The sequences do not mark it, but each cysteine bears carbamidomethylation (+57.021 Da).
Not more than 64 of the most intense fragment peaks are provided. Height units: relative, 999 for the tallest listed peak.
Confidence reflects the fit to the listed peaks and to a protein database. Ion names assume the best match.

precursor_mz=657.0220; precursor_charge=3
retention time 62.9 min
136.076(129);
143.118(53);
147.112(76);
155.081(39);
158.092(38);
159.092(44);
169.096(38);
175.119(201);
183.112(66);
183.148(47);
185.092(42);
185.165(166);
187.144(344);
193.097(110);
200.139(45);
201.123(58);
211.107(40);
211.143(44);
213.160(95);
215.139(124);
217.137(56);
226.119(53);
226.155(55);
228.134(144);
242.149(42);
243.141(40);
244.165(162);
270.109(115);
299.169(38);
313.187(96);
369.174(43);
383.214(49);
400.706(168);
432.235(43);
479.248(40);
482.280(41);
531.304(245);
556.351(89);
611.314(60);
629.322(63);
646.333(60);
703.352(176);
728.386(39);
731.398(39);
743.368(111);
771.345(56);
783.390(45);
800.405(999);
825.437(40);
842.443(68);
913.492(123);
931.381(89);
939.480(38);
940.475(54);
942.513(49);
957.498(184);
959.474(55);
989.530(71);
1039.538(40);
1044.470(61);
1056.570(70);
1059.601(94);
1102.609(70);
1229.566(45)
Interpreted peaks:
y1 175.12
y3 432.24
y4 531.30
y5 646.33
y6 703.35
y7 800.41
y7^2 400.71
y8 913.49
b2 215.14
b9 957.50
b10 1056.57
y1-NH3 158.09
b9-NH3 940.48
b10-NH3 1039.54
a2 187.14
int. PG 155.08
int. LP-CO 183.15
int. VL-CO 185.17
int. IN-CO 200.14
int. LP 211.14
int. VL 213.16
int. IN 228.13
int. PGD 270.11
int. PGDV 369.17
imm(W) 159.09
Sequence: TINKLGDTNVLPGDVAWR (confidence 99%)
Formula: C87H141N25O27; Mass error: +0.7 ppm; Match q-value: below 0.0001; Source protein: Alanine--tRNA ligase (DPMN_169393, A0A9D4DV47); Location: 236-253; Taxon: Dreissena polymorpha

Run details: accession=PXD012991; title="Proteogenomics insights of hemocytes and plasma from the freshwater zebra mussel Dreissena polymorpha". The specimen is from Dreissena polymorpha. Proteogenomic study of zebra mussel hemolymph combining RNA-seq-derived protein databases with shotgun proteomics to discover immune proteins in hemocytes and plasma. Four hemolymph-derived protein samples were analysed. The proteins underwent trypsin digestion. The instrument was Q Exactive.